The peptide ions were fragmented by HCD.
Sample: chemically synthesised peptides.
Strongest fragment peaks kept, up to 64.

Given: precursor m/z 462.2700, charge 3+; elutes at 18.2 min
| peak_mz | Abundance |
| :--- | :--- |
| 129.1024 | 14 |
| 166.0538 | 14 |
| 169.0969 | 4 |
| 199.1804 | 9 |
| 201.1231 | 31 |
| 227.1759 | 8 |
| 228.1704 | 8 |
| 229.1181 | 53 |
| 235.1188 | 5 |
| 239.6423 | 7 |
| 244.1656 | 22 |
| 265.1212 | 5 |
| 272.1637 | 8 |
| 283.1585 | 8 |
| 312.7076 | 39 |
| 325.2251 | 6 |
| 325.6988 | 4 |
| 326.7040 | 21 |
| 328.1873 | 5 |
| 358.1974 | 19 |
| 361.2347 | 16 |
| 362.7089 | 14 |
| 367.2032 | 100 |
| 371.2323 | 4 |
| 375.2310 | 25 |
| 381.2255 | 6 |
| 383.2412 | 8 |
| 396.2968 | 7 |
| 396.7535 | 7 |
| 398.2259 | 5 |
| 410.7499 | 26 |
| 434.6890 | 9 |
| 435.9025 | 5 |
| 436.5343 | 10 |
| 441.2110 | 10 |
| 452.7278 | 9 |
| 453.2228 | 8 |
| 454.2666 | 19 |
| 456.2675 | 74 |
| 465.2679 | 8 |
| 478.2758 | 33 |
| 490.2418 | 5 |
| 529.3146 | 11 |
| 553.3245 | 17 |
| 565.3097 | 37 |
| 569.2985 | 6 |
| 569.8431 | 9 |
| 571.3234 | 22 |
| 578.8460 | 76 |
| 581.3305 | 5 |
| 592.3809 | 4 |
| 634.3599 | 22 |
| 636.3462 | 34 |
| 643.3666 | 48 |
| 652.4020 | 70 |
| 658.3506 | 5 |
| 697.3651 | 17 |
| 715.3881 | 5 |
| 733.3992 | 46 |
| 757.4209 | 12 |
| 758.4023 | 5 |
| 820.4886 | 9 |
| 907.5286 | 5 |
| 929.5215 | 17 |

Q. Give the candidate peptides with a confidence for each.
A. VEVKPVPASPHPK (confidence 99%)

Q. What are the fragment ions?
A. 367.2032 = y7++, 578.8460 = y11++, 456.2675 = p-H2O+++, 652.4020 = b6, 229.1181 = b2, 643.3666 = y12++, 733.3992 = y7, 565.3097 = y5, 636.3462 = y6, 478.2758 = y4, 201.1231 = a2, 410.7499 = b8++, 375.2310 = b7++, 634.3599 = y12-H2O++, 571.3234 = b11++, 244.1656 = y2, 326.7040 = b6++, 454.2666 = b9++, 358.1974 = y7-H2O++, 929.5215 = y9, 129.1024 = y1-H2O, 529.3146 = y10++, 569.8431 = y11-H2O++, 820.4886 = b8, 228.1704 = internal-VK, 283.1585 = y5++, 465.2679 = y9++, 239.6423 = y4++, 325.2251 = internal-VKP, 381.2255 = y3, 715.3881 = y7-H2O, 235.1188 = internal-PH, 490.2418 = internal-PASPH, 907.5286 = b9, 328.1873 = b3, 169.0969 = internal-PA

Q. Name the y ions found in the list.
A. y2, y3, y4, y5, y6, y7, y9, y10, y11 and y12.

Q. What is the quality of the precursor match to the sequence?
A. By calculation the m/z is 462.2698, which means an error of +0.5 ppm.